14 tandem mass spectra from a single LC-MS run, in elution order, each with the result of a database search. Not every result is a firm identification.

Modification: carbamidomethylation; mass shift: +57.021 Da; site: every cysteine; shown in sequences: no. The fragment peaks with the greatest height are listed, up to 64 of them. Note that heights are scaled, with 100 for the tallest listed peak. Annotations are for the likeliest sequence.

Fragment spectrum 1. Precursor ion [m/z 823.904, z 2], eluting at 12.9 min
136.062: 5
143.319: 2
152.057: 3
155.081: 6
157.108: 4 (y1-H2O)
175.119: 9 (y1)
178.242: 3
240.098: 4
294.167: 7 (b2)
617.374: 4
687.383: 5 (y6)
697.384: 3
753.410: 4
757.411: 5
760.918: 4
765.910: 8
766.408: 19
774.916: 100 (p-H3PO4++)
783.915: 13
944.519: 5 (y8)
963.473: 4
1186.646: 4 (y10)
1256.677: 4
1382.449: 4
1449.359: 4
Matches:
- RHS(+79.97)IEKETPTNVR (strong, 90%)

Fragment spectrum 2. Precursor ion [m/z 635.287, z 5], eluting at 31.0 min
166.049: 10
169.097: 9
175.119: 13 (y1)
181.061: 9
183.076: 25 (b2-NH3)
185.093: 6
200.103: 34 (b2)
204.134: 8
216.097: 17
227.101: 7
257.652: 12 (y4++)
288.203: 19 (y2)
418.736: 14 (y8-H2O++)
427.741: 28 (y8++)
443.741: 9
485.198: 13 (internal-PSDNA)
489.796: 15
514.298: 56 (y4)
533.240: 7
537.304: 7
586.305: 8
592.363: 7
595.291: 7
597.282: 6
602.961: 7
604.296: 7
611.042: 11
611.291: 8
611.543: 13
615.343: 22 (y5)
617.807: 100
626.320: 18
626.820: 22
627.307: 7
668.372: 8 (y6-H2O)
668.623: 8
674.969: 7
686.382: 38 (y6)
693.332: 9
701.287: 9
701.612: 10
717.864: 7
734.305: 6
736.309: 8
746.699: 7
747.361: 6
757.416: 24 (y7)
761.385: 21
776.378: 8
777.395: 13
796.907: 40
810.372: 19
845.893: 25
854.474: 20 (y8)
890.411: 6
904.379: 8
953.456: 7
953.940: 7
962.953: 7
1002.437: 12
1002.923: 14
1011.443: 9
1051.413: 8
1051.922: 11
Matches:
- AQPSDNAPEKGNKSPS(+79.97)PPPDGS(+79.97)PAATPEIR (very weak, 25%)
- AQPSDNAPEKGNKS(+79.97)PS(+79.97)PPPDGSPAATPEIR (very weak, 25%)
- AQPSDNAPEKGNKS(+79.97)PSPPPDGS(+79.97)PAATPEIR (very weak, 25%)
- AQPS(+79.97)DNAPEKGNKSPS(+79.97)PPPDGSPAATPEIR (very weak, 5%)
- another sequence or form (very weak, 20%)

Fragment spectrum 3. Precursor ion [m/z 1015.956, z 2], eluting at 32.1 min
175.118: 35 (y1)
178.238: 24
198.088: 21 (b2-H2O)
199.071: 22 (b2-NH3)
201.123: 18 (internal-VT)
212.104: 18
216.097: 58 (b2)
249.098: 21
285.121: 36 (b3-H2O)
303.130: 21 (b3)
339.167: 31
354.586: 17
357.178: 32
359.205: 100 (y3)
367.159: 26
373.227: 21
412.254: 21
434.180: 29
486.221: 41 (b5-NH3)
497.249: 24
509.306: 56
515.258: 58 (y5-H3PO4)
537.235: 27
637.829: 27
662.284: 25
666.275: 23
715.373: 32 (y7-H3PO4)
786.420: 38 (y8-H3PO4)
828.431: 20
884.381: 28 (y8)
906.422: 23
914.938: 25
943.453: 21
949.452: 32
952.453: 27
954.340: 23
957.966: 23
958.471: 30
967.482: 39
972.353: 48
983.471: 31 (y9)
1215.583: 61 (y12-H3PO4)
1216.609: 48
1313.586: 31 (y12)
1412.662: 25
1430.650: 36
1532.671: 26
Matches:
- QSSVTSQSQDVASLSS(+79.97)PSR (strong, 90%)
- QSSVTSQSQDVASLS(+79.97)SPSR (very weak, 5%)

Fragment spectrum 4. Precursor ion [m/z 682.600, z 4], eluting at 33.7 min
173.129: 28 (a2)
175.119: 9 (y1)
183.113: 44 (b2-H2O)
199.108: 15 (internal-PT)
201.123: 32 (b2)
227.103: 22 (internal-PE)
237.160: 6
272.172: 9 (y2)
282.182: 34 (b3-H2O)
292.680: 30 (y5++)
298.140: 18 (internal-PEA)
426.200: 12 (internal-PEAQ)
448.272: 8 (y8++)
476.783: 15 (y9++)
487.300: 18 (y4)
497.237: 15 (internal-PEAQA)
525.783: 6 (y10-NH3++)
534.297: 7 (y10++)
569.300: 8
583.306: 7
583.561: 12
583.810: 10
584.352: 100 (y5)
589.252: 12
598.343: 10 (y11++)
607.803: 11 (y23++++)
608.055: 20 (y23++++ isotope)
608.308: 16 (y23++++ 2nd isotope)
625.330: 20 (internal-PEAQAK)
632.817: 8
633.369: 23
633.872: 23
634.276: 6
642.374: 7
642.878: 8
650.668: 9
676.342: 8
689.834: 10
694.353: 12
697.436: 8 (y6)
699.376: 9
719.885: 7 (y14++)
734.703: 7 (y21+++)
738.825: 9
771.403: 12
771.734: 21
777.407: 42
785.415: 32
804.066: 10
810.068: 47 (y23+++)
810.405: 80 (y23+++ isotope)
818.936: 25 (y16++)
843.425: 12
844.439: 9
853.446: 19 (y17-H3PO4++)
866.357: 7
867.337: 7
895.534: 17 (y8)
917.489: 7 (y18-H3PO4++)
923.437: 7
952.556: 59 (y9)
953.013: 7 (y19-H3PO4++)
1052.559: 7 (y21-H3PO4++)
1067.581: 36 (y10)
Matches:
- VTVPEAQAKS(+79.97)PTAGDKDGPTLPSKPR (very strong, 98%)

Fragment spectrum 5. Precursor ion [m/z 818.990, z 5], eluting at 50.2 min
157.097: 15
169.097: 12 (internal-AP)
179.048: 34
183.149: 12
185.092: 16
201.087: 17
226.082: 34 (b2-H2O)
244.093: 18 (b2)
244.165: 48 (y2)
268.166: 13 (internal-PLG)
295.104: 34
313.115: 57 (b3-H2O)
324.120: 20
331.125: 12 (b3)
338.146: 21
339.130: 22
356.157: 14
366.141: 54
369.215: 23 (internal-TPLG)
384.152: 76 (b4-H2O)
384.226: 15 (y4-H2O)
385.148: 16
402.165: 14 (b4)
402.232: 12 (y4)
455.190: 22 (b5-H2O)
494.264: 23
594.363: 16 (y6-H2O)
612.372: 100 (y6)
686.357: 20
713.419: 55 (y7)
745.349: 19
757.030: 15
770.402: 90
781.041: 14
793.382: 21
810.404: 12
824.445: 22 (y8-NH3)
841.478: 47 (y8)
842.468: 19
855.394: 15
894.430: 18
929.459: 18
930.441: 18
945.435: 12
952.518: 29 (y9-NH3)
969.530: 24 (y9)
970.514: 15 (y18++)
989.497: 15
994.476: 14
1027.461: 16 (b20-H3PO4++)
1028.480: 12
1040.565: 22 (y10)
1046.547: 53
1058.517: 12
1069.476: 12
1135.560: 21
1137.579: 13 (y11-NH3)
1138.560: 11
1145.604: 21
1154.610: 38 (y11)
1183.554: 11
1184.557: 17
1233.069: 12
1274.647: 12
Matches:
- ENSAAPS(+79.97)PGRPQSAS(+79.97)PAKEEQKSETLVNAQQTPLGTPK (weak, 50%)
- ENSAAPS(+79.97)PGRPQS(+79.97)ASPAKEEQKSETLVNAQQTPLGTPK (very weak, 15%)
- ENSAAPSPGRPQS(+79.97)AS(+79.97)PAKEEQKSETLVNAQQTPLGTPK (very weak, 10%)
- another sequence or form (very weak, 25%)

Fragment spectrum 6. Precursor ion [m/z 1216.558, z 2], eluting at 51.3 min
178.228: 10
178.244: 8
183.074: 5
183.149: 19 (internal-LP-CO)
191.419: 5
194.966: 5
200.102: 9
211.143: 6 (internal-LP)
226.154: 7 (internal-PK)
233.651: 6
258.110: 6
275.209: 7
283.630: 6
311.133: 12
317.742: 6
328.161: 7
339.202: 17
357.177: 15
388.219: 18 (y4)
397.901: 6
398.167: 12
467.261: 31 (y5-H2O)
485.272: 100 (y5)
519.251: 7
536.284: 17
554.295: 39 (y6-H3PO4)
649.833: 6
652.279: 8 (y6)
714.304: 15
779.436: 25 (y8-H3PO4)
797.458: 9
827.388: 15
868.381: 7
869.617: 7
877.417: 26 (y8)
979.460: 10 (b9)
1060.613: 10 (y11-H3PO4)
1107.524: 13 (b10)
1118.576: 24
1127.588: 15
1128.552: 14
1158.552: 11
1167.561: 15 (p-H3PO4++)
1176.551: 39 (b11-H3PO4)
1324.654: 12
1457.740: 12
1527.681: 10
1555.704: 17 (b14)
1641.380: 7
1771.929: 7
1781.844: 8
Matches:
- ACTLELGPHQS(+79.97)PALPKS(+79.97)PPGSK (strong, 90%)

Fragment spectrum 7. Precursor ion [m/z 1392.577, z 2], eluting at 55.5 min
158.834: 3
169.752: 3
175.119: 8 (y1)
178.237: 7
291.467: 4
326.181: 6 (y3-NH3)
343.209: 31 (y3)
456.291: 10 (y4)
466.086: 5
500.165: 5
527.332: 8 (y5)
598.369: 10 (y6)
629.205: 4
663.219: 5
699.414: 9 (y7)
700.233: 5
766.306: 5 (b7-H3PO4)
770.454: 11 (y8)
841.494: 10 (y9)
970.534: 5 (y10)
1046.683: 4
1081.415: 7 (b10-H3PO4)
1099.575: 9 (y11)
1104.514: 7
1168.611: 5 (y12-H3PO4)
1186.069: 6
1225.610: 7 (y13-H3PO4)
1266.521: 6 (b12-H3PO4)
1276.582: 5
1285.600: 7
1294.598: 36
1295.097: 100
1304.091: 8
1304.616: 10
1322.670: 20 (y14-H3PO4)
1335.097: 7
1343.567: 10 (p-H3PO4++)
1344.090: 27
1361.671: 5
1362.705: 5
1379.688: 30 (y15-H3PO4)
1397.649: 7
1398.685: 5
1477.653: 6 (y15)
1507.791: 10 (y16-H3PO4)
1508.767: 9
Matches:
- AFYGS(+79.97)EEDEAKGPGS(+79.97)EEAATAALPAR (very strong, 99%)

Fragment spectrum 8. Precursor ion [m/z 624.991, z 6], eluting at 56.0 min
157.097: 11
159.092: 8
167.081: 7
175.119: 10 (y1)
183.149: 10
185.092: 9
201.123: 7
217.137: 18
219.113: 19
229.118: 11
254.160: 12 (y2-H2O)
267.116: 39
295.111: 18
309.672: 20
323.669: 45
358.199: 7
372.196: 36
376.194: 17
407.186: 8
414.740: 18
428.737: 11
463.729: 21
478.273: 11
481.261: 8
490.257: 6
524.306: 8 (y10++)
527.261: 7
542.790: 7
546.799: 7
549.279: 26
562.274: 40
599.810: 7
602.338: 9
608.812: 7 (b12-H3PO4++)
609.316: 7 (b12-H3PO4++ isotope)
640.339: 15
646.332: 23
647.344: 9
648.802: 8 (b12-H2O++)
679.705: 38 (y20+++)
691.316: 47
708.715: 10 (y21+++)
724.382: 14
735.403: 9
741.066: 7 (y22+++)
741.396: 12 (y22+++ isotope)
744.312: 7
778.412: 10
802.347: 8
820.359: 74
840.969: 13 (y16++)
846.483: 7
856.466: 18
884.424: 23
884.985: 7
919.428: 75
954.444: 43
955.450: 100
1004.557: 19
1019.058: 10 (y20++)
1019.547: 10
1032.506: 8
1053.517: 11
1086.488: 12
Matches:
- IAKTPS(+79.97)PPEEPSPLPSPTASPNHTLAPASPAPVRPR (very weak, 35%)
- IAKT(+79.97)PSPPEEPSPLPSPTASPNHTLAPASPAPVRPR (very weak, 20%)
- another sequence or form (weak, 45%)

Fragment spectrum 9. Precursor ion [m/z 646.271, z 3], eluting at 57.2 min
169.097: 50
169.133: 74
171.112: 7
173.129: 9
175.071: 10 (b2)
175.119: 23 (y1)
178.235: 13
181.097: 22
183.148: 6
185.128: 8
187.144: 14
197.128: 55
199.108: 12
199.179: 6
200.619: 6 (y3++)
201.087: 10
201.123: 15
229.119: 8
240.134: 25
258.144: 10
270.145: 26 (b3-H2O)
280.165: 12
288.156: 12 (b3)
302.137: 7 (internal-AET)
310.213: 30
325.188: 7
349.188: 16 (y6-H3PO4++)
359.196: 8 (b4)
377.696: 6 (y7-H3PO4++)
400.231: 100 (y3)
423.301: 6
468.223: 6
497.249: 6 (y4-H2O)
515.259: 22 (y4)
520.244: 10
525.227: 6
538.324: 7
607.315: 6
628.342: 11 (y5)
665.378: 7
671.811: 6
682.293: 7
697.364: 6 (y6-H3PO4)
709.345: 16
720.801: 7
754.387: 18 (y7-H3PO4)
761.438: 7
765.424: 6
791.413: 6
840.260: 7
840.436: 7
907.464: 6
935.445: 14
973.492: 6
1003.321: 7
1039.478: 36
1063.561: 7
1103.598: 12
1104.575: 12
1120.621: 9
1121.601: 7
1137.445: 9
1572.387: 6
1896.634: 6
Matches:
- SSLAETLDS(+79.97)TGS(+79.97)LDPQR (moderate, 70%)
- SSLAETLDST(+79.97)GS(+79.97)LDPQR (very weak, 20%)
- SSLAET(+79.97)LDSTGS(+79.97)LDPQR (very weak, 10%)

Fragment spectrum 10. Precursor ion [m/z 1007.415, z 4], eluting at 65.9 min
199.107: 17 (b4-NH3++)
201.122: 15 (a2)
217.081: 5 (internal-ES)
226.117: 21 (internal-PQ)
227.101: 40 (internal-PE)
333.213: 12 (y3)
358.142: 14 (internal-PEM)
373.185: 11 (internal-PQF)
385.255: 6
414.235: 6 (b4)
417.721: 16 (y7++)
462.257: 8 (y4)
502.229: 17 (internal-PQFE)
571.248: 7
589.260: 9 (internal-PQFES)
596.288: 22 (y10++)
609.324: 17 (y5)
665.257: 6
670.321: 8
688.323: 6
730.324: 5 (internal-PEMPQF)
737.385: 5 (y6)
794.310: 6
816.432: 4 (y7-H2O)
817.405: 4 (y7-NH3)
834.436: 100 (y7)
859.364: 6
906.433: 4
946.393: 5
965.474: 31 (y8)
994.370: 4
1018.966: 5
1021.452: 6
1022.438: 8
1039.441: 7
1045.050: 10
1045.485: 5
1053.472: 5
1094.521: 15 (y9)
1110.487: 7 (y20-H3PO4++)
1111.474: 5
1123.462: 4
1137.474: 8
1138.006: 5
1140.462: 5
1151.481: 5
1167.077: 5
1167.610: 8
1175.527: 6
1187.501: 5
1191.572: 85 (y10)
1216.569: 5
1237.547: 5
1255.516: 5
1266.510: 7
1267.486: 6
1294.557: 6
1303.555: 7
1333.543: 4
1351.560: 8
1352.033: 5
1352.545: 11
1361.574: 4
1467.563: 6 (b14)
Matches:
- DLKGPS(+79.97)SQEDESGGLEDS(+79.97)PDRGACSTPEMPQFESVK (very weak, 25%)
- DLKGPSS(+79.97)QEDESGGLEDS(+79.97)PDRGACSTPEMPQFESVK (very weak, 20%)
- DLKGPSSQEDES(+79.97)GGLEDS(+79.97)PDRGACSTPEMPQFESVK (very weak, 10%)
- DLKGPS(+79.97)SQEDESGGLEDSPDRGACST(+79.97)PEMPQFESVK (very weak, 5%)
- another sequence or form (weak, 40%)

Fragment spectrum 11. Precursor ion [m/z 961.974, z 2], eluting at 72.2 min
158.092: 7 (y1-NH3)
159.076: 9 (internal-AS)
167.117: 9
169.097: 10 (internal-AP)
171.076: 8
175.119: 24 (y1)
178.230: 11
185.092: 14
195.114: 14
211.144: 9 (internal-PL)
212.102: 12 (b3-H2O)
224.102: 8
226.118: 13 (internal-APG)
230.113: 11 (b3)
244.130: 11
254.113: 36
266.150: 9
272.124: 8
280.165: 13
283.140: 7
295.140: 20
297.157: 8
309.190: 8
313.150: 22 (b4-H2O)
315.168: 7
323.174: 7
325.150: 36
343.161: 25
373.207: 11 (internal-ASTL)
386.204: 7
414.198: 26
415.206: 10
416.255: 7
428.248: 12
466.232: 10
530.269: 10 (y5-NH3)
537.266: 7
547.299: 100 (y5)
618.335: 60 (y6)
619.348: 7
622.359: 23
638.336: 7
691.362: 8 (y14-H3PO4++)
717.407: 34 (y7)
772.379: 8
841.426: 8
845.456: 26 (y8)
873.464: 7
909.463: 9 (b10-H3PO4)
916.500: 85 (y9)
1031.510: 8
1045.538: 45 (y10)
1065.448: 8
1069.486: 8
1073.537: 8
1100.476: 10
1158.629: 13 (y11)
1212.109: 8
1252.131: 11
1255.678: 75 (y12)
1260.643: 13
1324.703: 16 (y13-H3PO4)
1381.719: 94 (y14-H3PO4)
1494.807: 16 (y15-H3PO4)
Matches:
- AASTLGS(+79.97)PLEAQVAPGFAR (very strong, 99%)

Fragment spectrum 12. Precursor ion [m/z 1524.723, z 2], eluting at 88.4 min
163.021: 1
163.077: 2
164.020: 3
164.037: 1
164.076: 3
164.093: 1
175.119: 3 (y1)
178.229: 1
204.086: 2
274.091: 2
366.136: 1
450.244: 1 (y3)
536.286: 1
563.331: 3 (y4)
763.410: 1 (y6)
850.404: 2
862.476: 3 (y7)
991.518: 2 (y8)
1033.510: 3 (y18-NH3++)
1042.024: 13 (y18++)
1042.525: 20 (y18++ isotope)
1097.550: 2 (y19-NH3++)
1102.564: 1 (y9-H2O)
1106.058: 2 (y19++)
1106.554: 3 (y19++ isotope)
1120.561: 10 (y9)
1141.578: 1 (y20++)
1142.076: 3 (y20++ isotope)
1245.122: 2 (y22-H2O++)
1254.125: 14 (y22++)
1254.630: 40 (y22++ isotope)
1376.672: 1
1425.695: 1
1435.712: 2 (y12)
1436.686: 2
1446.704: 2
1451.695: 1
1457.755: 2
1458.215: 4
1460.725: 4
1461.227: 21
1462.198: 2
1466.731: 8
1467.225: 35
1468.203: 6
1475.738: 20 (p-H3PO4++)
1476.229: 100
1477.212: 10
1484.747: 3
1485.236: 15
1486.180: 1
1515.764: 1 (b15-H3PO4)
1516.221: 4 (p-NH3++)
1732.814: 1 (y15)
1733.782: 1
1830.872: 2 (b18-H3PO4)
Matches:
- S(+79.97)LSSSPQAQPPRPAELSDEEVAELFQR (weak, 45%)
- SLSSS(+79.97)PQAQPPRPAELSDEEVAELFQR (very weak, 35%)
- SLS(+79.97)SSPQAQPPRPAELSDEEVAELFQR (very weak, 10%)
- SLSS(+79.97)SPQAQPPRPAELSDEEVAELFQR (very weak, 10%)

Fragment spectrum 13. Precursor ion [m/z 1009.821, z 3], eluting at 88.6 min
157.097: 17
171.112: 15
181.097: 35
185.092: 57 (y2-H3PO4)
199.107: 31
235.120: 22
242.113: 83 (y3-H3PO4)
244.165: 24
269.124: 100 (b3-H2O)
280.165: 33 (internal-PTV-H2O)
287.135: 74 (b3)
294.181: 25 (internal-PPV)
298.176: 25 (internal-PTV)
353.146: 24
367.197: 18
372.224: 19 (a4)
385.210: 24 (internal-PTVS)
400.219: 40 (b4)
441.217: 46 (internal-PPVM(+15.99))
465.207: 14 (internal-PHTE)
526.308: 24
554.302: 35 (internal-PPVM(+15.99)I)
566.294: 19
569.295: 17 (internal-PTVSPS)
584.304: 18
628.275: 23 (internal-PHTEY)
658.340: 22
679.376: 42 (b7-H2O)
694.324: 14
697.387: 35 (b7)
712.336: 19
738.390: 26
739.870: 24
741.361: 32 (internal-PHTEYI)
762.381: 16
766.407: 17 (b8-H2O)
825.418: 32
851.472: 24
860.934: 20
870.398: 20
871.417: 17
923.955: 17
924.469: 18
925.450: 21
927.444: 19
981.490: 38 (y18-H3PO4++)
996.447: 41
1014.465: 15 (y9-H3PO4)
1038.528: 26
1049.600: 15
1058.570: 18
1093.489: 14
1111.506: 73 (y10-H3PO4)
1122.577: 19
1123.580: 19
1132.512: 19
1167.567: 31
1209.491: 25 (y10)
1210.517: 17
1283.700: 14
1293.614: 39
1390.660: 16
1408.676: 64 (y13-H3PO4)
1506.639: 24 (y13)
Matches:
- GTQLPTVSPSPPVM(+15.99)IPTVPHTEYIEGS(+79.97)P (strong, 90%)

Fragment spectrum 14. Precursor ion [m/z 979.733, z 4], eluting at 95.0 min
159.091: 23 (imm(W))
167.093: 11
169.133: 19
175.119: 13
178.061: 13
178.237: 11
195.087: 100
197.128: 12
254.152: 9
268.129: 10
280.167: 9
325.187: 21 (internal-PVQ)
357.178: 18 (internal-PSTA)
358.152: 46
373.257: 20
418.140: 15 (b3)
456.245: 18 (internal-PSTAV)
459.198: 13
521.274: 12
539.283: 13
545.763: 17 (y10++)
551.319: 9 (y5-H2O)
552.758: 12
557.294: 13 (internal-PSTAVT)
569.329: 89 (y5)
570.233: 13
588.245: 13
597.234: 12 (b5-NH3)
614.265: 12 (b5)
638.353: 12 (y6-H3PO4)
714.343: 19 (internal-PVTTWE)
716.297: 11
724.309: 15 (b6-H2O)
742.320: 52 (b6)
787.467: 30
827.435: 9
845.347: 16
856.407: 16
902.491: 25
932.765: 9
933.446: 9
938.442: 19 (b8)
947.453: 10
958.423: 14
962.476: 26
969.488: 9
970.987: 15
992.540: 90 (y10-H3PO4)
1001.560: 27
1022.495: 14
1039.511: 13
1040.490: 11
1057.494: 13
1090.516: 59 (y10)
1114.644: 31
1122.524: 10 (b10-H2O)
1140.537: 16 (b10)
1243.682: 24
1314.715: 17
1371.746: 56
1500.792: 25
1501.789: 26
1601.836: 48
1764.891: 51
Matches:
- QCEPVQPVTTWEIASLPSTAVTSETLPGSLS(+79.97)PPVEK (weak, 60%)
- another sequence or form (weak, 40%)

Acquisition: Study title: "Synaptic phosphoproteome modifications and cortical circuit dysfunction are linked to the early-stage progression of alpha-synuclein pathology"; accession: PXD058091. The biological source of the sample is Mus musculus. Experimental condition: strain: C57; material: sensorimotor cortex homogenate; treatment: alpha-synuclein preformed fibrils; time: 3 months post-injection; extract: phosphopeptide enrichment (PolyMAC). The digesting enzyme was trypsin. How were the spectra acquired? On Orbitrap Fusion Lumos, using HCD.